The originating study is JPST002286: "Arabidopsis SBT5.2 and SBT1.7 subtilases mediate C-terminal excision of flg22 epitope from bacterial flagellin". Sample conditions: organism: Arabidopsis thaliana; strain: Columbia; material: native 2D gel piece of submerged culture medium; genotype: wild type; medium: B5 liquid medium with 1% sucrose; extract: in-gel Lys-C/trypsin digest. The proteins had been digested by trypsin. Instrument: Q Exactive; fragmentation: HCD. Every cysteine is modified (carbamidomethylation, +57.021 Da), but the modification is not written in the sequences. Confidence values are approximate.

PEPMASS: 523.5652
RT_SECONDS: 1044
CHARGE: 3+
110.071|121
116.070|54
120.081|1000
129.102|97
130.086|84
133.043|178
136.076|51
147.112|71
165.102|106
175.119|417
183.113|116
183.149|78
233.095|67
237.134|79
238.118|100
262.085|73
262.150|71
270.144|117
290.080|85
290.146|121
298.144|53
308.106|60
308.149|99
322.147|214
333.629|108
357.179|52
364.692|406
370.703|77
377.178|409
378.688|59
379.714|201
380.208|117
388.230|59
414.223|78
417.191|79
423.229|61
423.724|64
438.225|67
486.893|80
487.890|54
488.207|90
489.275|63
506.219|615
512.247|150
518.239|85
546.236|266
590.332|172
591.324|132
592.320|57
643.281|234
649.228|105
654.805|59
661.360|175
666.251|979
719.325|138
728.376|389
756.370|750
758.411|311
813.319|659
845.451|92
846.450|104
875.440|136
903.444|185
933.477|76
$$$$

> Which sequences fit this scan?
  MEREPLFCESDR, 0.99

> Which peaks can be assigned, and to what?
- 175.119: y1+
- 290.146: y2+
- 377.178: y3+
- 506.219: y4+
- 666.251: y5+
- 333.629: y5++
- 813.319: y6+
- 654.805: y10++
- 719.325: y11++
- 417.191: b3+
- 546.236: b4+
- 643.281: b5+
- 322.147: b5++
- 756.370: b6+
- 378.688: b6++
- 903.444: b7+
- 488.207: y4-H2O+
- 649.228: y5-NH3+
- 233.095: a2+
- 518.239: a4+
- 728.376: a6+
- 875.440: a7+
- 262.085: int CE-CO
- 290.080: int CE
- 308.106: int FC
- 512.247: int EREP
- 120.081: imm. F
- 133.043: imm. C(cam)

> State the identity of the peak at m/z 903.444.
The ion b7+ accounts for m/z 903.444: the first 7 residues (MEREPLF), charge 1+.